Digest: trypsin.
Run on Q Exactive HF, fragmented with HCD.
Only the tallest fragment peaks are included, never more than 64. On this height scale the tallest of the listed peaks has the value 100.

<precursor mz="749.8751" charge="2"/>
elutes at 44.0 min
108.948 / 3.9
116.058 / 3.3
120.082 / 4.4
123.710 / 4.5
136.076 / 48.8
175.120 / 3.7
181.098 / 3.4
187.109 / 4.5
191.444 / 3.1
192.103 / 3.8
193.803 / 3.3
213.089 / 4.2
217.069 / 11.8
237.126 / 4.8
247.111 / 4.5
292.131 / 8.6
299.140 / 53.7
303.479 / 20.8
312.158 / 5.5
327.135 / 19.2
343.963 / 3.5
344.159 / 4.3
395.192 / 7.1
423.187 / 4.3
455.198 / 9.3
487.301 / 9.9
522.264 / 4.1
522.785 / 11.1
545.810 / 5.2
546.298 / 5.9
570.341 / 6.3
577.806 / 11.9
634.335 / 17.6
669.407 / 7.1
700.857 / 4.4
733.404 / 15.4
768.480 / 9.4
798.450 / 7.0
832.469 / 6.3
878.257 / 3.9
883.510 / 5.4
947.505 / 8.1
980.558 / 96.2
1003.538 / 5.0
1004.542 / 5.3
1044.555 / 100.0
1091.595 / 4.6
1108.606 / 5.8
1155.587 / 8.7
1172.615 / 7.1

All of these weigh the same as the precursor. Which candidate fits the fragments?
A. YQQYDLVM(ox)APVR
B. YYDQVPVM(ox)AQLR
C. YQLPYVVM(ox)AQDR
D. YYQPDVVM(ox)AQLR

D, that is, YYQPDVVM(ox)AQLR.

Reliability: very strong
Peak annotations: {"y9": 1044.555, "y9-64": 980.558, "a2": 299.140, "immonium Y": 136.076, "b2": 327.135, "y5": 634.335, "y6": 733.404, "y10-18^2": 577.806, "y9^2": 522.785, "y4": 487.301, "y7-64": 768.480, "b3": 455.198, "y10-17": 1155.587, "int YQ": 292.131, "y8": 947.505, "y6-64": 669.407, "y10": 1172.615, "y5-64": 570.341, "y7": 832.469, "int PDV": 312.158, "int VM(ox)": 247.111, "int PD": 213.089, "y1": 175.120}